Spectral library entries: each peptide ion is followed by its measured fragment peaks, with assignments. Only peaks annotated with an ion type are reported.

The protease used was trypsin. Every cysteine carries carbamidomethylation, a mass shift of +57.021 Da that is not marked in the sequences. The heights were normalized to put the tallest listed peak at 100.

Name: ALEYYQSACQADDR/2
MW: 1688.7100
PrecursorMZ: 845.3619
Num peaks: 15
136.075 50 Imm-Y
157.133 96 a2
175.119 49 y1
185.128 100 b2
290.146 56 y2
292.129 14 int(YQ)
293.113 14 int(EY)
314.171 82 b3
764.289 25 y6
835.341 52 y7
922.366 71 y8
1050.435 78 y9
1213.491 71 y10
1214.511 28 b10
1376.566 22 y11
Certainty: 99%

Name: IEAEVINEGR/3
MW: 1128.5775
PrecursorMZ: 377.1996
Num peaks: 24
84.045 7 Imm-E-H2O
86.096 100 Imm-L/I
87.055 7 Imm-N
102.055 7 Imm-E
158.092 3 y1-NH3
173.092 3 int(EA-CO)
175.119 4 y1
183.076 1 int(EA-H2O)
201.087 6 int(EA)
215.115 1 y2-NH3
215.139 3 a2
216.097 1 int(NE-CO)
232.140 10 y2
243.134 7 b2
244.093 1 int(NE)
300.154 3 int(AEV)
312.117 1 int(EAE-H2O)
314.170 7 b3
330.130 4 int(EAE)
361.184 5 y3
429.198 4 int(EAEV)
443.213 5 b4
458.199 8 y4-NH3
475.225 20 y4
Certainty: 99%

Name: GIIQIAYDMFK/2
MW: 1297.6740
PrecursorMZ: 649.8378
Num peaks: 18
120.083 10 Imm-F
129.102 7 y1-H2O
136.078 11 Imm-Y
143.118 51 a2
171.113 19 b2
284.194 30 b3
294.178 38 y2
395.228 7 b4-NH3
412.252 14 b4
425.220 37 y3
540.251 27 y4
703.321 22 y5
774.349 100 y6
887.443 61 y7
997.482 21 y8-H2O
998.477 35 y8-NH3
1015.497 34 y8
1128.585 21 y9
Certainty: 99%

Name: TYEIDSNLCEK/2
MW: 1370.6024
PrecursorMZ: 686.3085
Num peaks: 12
136.076 20 Imm-Y
147.114 3 y1
237.123 100 a2
265.119 25 b2
293.113 3 int(YE)
394.161 13 b3
436.186 13 y3
750.344 14 y6
848.342 3 y7-NH3
865.376 16 y7
978.450 15 y8
1107.484 16 y9
Certainty: 99%

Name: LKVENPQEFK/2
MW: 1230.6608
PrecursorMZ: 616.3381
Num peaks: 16
86.096 17 Imm-L/I
101.071 2 Imm-Q
101.107 1 Imm-K
120.081 2 Imm-F
129.102 100 y1-H2O
130.086 3 y1-NH3
147.113 9 y1
226.118 3 int(PQ)
242.186 9 b2
294.181 8 y2
341.254 3 b3
355.161 6 int(PQE)
648.334 11 y5
762.373 5 y6
891.420 9 y7
990.489 21 y8
Certainty: 99%